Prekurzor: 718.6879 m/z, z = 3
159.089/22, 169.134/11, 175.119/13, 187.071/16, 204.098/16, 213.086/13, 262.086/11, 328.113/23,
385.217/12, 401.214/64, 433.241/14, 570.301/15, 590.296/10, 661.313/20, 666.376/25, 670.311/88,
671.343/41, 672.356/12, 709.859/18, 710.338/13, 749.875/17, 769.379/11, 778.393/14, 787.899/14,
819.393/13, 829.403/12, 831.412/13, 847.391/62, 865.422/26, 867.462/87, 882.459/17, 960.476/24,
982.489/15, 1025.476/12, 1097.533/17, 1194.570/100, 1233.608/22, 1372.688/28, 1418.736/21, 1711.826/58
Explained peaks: 433.241: y4 | 570.301: y5 | 671.343: y6 | 867.462: y8 | 982.489: y9 | 1097.533: y10 | 1194.570: y11 | 661.313: b6 | 847.391: b7 | 960.476: b8 | 819.393: a7 | 328.113: internal-PDD
Peptide matches:
* KSTEQSWIPDDPVTHTGQK (0.99)
Modified residues: none; Bonds covered: 9 of 18; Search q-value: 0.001; Observed mass: 2153.042 Da; Order not fixed by the main ion series: K1-S6, P12-V13, T16-K19

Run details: Conditions of this sample: organism: Cuerna striata; material: spermatostyles (pooled from several males); extract: SDS-PAGE gel slice, in-gel tryptic digest; fraction: gel slice 3. For digestion, trypsin was used. Instrument of acquisition: Orbitrap Fusion Lumos.